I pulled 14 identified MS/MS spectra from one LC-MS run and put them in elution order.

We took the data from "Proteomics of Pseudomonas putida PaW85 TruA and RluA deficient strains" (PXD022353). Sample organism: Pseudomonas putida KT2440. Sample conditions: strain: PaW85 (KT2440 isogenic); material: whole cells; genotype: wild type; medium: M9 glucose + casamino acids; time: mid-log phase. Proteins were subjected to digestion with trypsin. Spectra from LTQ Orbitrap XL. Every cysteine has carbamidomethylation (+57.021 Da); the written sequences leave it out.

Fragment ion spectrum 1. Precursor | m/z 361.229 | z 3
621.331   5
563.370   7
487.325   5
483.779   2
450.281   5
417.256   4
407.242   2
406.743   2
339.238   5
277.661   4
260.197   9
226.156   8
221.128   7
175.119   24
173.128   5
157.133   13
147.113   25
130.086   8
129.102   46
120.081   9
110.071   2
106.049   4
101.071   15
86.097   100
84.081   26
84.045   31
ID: KPIQQGGLLK
Confidence in the match: 0.99
Other contenders: -
Mods: none
Theoretical neutral mass: 1080.6655 Da
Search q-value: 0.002
Neutral mass: 1080.665 Da
Labelled peaks: 147.11 y1 +K | 260.20 y2 +L | 487.33 y5 +GGL | 226.16 b2 +KP | 339.24 b3 +I | 129.10 y1-18 | 130.09 y1-17 | 84.05 imm. Q-17 | 84.08 imm. K-17 | 86.10 imm. L/I | 101.07 imm. Q

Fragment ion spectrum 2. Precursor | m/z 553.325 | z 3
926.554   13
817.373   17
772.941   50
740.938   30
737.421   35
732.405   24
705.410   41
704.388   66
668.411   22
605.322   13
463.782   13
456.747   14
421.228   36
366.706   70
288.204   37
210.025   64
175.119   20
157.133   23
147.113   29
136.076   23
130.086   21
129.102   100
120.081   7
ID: IAGFRPGKVPM(ox)TVIR
Confidence in the match: 0.90
Other contenders: -
Mods: oxidation on M11
Theoretical neutral mass: 1656.9498 Da
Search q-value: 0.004
Neutral mass: 1656.953 Da
Labelled peaks: 175.12 y1 +R | 288.20 y2 +I | 732.41 y6 | 366.71 y6^2 | 737.42 y13^2 | 772.94 y14^2 +A | 926.55 b9 | 463.78 b9^2 | 668.41 y6-64 | 740.94 y14-64^2 | 157.13 a2 | 120.08 imm. F

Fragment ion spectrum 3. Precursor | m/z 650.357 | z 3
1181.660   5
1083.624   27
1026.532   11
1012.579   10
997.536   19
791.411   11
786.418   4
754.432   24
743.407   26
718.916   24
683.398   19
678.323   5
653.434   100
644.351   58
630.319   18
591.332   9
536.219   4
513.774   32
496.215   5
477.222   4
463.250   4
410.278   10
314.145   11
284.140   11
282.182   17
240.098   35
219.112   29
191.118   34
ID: QQGQAAAIALGHQLVSGATK
Confidence in the match: 0.90
Other contenders: -
Mods: none
Theoretical neutral mass: 1948.0490 Da
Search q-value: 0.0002
Neutral mass: 1948.049 Da
Labelled peaks: 463.25 y5 | 997.54 y10 | 1181.66 y12 +AL | 591.33 y12^2 | 683.40 y14^2 +AI | 718.92 y15^2 +A | 754.43 y16^2 +A | 314.15 b3 +QQG | 240.10 b2-17 | 496.22 b5-17 | 644.35 precursor-18^3

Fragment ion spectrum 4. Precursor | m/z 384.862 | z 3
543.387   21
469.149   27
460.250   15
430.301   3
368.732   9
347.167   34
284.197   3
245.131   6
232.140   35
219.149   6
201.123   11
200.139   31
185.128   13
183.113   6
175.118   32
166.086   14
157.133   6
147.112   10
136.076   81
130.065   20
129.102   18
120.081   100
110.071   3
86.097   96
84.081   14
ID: VMLDAYLDGR
Confidence in the match: 0.90
Other contenders: -
Mods: none
Theoretical neutral mass: 1151.5645 Da
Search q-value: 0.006
Neutral mass: 1151.564 Da
Labelled peaks: 175.12 y1 +R | 232.14 y2 +G | 347.17 y3 +D | 460.25 y4 +L | 245.13 int. ML | 86.10 imm. L/I | 136.08 imm. Y

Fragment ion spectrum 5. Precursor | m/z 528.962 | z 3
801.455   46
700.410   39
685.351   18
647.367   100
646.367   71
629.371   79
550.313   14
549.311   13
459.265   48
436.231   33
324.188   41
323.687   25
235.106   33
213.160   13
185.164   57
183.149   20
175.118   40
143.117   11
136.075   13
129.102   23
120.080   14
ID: VIGQSEAVTAVANAVR
Confidence in the match: 0.90
Other contenders: -
Mods: none
Theoretical neutral mass: 1583.8631 Da
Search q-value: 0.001
Neutral mass: 1583.864 Da
Labelled peaks: 175.12 y1 +R | 459.27 y4 +NAV | 629.37 y6 +VA | 700.41 y7 +A | 801.46 y8 +T | 213.16 b2 +VI | 685.35 b7 | 185.16 a2

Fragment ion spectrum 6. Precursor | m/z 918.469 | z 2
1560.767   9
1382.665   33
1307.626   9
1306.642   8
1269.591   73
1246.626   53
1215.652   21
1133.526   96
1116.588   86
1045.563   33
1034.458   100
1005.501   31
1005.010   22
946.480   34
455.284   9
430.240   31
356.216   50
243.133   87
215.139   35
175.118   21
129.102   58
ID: KFDETVAVDDVSLEIR
Confidence in the match: 0.99
Other contenders: -
Mods: none
Theoretical neutral mass: 1834.9313 Da
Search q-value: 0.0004
Neutral mass: 1834.923 Da
Labelled peaks: 175.12 y1 +R | 946.48 y8 | 1045.56 y9 +V | 1116.59 y10 +A | 1215.65 y11 +V | 1560.77 y14 +DET | 1005.50 b9 | 356.22 int. LEI

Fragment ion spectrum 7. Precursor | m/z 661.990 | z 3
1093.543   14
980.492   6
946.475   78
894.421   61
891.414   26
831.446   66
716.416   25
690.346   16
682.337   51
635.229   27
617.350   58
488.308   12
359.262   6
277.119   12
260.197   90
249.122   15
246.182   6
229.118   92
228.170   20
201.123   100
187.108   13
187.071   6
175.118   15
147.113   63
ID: FEKGEVSNFDDVEELVK
Confidence in the match: 0.99
Other contenders: -
Mods: none
Theoretical neutral mass: 1982.9473 Da
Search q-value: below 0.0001
Neutral mass: 1982.948 Da
Labelled peaks: 147.11 y1 +K | 246.18 y2 +V | 359.26 y3 +L | 488.31 y4 +E | 617.35 y5 +E | 716.42 y6 +V | 831.45 y7 +D | 946.48 y8 +D | 1093.54 y9 +F | 277.12 b2 +FE | 690.35 b6 | 891.41 b8 +SN | 228.17 y2-18 | 249.12 a2 | 187.07 int. GE | 187.11 int. VS | 201.12 int. EV-28 | 229.12 int. EV

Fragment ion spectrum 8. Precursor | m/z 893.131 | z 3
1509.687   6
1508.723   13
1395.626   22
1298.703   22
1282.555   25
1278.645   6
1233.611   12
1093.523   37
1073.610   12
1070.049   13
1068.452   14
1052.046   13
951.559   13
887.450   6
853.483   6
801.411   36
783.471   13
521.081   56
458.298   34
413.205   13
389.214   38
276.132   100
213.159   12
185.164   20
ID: LVISDRVPAFAETGKYEPEWLEK
Confidence in the match: 0.90
Other contenders: -
Mods: none
Theoretical neutral mass: 2676.3799 Da
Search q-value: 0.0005
Neutral mass: 2676.371 Da
Labelled peaks: 801.41 y6 | 1093.52 y8 +YE | 1278.65 y10 +GK | 1508.72 y12 +ET | 213.16 b2 +LV | 783.47 b7 | 951.56 b9 +PA | 1298.70 b12 +FAE | 1052.05 b19^2 | 185.16 a2 | 887.45 precursor-17^3

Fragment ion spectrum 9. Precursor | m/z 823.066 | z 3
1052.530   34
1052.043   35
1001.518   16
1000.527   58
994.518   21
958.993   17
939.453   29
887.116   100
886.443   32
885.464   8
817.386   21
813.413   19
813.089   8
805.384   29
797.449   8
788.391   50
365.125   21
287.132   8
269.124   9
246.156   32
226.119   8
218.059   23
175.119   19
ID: CGFDAFAIRADKDPEDALQSLK
Confidence in the match: 0.90
Other contenders: -
Mods: only the fixed ones
Theoretical neutral mass: 2466.1849 Da
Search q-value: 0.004
Neutral mass: 2466.176 Da
Labelled peaks: 1000.53 y9 | 885.46 y16^2 | 958.99 y17^2 +F | 994.52 y18^2 +A | 1052.04 y19^2 +D | 218.06 b2 +CG | 365.13 b3 +F | 886.44 y8-17 | 817.39 precursor-17^3

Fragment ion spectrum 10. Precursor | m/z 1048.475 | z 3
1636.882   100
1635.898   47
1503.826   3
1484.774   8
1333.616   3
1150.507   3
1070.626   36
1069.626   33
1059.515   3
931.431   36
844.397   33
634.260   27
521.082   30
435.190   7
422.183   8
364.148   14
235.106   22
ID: IFDDRELEWELMDDNYKSPIPDSCR
Confidence in the match: 0.90
Other contenders: -
Mods: only the fixed ones
Theoretical neutral mass: 3142.4012 Da
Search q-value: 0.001
Neutral mass: 3142.403 Da
Labelled peaks: 422.18 y3 +SCR | 634.26 y5 +PD | 844.40 y7 +PI | 931.43 y8 +S | 1059.52 y9 +K | 1333.62 b10 | 1150.51 b18^2

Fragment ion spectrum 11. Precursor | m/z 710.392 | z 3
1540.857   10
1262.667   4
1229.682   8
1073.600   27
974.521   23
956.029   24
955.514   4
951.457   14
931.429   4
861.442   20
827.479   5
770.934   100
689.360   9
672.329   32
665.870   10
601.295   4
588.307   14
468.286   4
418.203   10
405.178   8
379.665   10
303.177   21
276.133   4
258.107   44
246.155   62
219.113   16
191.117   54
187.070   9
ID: AFGEALPLTGVVLTKVDGDAR
Confidence in the match: 0.99
Other contenders: -
Mods: none
Theoretical neutral mass: 2128.1528 Da
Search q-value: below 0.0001
Neutral mass: 2128.154 Da
Labelled peaks: 246.16 y2 +AR | 418.20 y4 +GD | 861.44 y8 | 974.52 y9 +L | 1073.60 y10 +V | 1229.68 y12 +GV | 665.87 y13^2 +T | 1540.86 y15 +PL | 770.93 y15^2 | 827.48 y16^2 +L | 956.03 y19^2 +GEA | 219.11 b2 +AF | 276.13 b3 +G | 405.18 b4 +E | 191.12 a2 | 187.07 int. GE | 258.11 int. GEA

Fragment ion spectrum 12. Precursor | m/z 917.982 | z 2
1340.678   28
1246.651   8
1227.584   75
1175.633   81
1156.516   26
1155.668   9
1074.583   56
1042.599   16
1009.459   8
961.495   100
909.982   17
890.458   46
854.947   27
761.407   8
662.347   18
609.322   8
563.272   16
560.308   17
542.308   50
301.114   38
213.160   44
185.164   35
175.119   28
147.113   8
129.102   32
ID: LVFDNATLAEVVAETSR
Confidence in the match: 0.99
Other contenders: -
Mods: none
Theoretical neutral mass: 1833.9472 Da
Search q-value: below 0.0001
Neutral mass: 1833.949 Da
Labelled peaks: 175.12 y1 +R | 563.27 y5 | 662.35 y6 +V | 761.41 y7 +V | 890.46 y8 +E | 961.50 y9 +A | 1074.58 y10 +L | 1175.63 y11 +T | 1246.65 y12 +A | 213.16 b2 +LV | 185.16 a2 | 301.11 int. DNA

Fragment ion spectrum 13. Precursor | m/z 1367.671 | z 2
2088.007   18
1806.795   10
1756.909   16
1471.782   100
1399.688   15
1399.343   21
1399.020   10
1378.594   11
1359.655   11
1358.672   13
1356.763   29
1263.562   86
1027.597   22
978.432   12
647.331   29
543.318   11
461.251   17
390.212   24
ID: GLTERFPIISIEDGLDESDWAGWK
Confidence in the match: 0.90
Other contenders: -
Mods: none
Theoretical neutral mass: 2733.3286 Da
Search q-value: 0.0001
Neutral mass: 2733.327 Da
Labelled peaks: 390.21 y3 +GWK | 461.25 y4 +A | 647.33 y5 +W | 978.43 y8 +ESD | 1263.56 y11 +GLD | 1378.59 y12 +D | 1027.60 b9 | 1356.76 b12 +SIE | 1471.78 b13 +D | 1756.91 b16 +GLD | 2088.01 b19 +ESD | 1358.67 precursor-18^2

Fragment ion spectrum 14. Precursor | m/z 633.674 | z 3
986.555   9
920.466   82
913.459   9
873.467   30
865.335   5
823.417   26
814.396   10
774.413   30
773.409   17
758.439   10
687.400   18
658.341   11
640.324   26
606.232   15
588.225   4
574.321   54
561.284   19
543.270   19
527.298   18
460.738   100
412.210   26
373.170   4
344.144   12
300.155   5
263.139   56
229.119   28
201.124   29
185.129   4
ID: IADQISDAVLDAIIAQDK
Confidence in the match: 0.90
Other contenders: -
Mods: none
Theoretical neutral mass: 1897.9997 Da
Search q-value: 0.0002
Neutral mass: 1898.000 Da
Labelled peaks: 574.32 y5 | 687.40 y6 +I | 758.44 y7 +A | 873.47 y8 +D | 986.56 y9 +L | 185.13 b2 +IA | 300.16 b3 +D | 814.40 b8 | 913.46 b9 +V | 373.17 y3-17